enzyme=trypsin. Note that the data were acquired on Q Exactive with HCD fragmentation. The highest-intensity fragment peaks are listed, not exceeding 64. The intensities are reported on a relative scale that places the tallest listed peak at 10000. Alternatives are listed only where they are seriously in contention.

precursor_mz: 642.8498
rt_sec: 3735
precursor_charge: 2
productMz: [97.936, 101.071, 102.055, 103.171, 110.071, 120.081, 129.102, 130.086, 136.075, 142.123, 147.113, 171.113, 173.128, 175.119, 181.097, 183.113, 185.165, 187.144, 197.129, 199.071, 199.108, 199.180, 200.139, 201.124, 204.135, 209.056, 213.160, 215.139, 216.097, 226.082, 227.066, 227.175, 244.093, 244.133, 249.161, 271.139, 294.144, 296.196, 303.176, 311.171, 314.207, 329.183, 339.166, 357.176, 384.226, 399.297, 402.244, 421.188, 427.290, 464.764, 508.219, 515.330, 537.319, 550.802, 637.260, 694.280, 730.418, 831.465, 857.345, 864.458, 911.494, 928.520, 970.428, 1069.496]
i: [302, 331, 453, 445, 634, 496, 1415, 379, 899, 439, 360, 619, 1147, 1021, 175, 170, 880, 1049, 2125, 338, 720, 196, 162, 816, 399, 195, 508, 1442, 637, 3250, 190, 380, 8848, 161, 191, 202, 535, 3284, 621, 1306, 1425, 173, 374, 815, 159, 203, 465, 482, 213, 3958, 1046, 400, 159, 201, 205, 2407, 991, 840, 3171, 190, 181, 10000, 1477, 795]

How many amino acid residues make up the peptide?
Residues: 11.

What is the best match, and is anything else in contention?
{"ENIPTSQLVQR": 0.99}

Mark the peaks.
101.07 is immonium Q, 102.06 is a1, 171.11 is int(PT-CO), 175.12 is y1, 181.10 is int(PT-H2O), 185.17 is int(LV-CO), 199.11 is int(PT), 213.16 is int(LV), 216.10 is a2, 226.08 is b2-H2O, 227.07 is b2-NH3, 244.09 is b2, 303.18 is y2, 329.18 is a3, 339.17 is b3-H2O, 357.18 is b3, 402.24 is y3, 464.76 is y8++, 515.33 is y4, 730.42 is y6, 831.47 is y7, 911.49 is y8-NH3, 928.52 is y8

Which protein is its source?
Proteasome subunit alpha type (NEMVEDRAFT_v1g165493, A7S263), residues 102 to 112.

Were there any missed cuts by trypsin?
The peptide contains none.

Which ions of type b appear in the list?
b2 and b3.

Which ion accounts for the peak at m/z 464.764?
Ion: y8++. m/z: 464.764. Corresponds to the last 8 residues (PTSQLVQR), charge 2+.